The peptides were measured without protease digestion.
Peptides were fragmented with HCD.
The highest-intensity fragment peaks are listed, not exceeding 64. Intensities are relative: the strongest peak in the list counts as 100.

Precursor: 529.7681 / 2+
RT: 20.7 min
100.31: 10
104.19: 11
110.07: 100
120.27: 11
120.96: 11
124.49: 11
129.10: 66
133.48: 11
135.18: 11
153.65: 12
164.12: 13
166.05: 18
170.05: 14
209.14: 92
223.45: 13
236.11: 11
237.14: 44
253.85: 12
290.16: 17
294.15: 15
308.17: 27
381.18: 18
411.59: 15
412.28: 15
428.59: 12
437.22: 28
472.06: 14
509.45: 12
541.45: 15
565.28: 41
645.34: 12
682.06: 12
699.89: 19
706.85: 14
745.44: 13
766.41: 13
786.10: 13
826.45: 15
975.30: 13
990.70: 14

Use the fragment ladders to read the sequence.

The precursor has m/z 529.7681 and charge 2+, which gives a neutral mass of 1057.522 Da.

y ladder from the C-terminus, baseline water + proton = 19.018:
y1 166.05: +147.03 = M(+15.99)
y2 294.15: +128.10 = K
y3 381.18: +87.03 = S
Difference between MH+ and the last y ion: 677.35 = a gap that this step does not resolve

b ions, from the N-terminus, starting at a proton (1.007):
b2 237.14: +236.13 = a gap that fits H + V (order open)
b3 308.17: +71.03 = A
b4 437.22: +129.05 = E
b5 565.28: +128.06 = Q

Across the two ladders, b 565.28 to the complement of y 381.18: 113.08 = L/I

What the steps support is [236.13 Da]AEQLSKM[Oxidation]; they leave the rest open. Mass does not tell L from I, so L stands for either.

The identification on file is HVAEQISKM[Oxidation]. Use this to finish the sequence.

- HV: calculated 236.127, observed 236.13
The peptide's calculated mass is 1057.523 Da.

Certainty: very high
Assigned peaks: {"110.07": "imm. H", "166.05": "y1", "209.14": "a2", "237.14": "b2", "290.16": "b3-H2O", "294.15": "y2", "308.17": "b3", "381.18": "y3", "437.22": "b4", "565.28": "b5"}